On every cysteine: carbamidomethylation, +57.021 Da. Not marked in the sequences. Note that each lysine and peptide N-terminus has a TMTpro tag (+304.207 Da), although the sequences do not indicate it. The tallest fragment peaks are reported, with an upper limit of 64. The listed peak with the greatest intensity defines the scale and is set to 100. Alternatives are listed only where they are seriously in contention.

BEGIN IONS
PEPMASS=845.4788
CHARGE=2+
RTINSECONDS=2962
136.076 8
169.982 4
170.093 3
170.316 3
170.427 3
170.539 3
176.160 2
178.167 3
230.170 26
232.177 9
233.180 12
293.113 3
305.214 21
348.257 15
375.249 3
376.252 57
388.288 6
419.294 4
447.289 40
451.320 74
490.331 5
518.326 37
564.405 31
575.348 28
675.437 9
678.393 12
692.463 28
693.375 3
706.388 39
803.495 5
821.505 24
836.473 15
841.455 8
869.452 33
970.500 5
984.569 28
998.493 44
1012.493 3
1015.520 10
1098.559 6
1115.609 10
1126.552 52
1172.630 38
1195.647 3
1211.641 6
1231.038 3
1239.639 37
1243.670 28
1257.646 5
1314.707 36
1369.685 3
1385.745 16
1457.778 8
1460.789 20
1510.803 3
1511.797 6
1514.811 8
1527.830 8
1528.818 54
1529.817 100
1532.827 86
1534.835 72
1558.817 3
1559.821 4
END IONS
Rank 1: AAAGMYEQLK [99%]
Mods: only the fixed ones; Precursor mass error: +0.8 ppm; Share of listed intensity explained: 61%; Bonds covered: 9 of 9; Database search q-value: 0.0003; Protein match: 26S proteasome non-ATPase regulatory subunit 8 (Psmd8, Q9CX56); Residues: 93-102; Observed mass: 1688.943 Da; Peptide ends: one end was not made by the enzyme; Residues the ladder does not order: none
Labelled peaks: 136.076 is Y immonium; 293.113 is int(YE); 305.214 is whole tag; 348.257 is a1; 376.252 is b1; 419.294 is a2; 447.289 is b2; 451.320 is y1; 490.331 is a3; 518.326 is b3; 564.405 is y2; 575.348 is b4; 675.437 is y3-17; 678.393 is a5; 692.463 is y3; 706.388 is b5; 803.495 is y4-18; 821.505 is y4; 836.473 is parent-18^2; 841.455 is a6; 869.452 is b6; 970.500 is a7; 984.569 is y5; 998.493 is b7; 1098.559 is a8; 1115.609 is y6; 1126.552 is b8; 1172.630 is y7; 1211.641 is a9; 1239.639 is b9; 1243.670 is y8; 1314.707 is y9

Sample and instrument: Species: Mus musculus. Cleaved with trypsin. Fragmentation was carried out by HCD.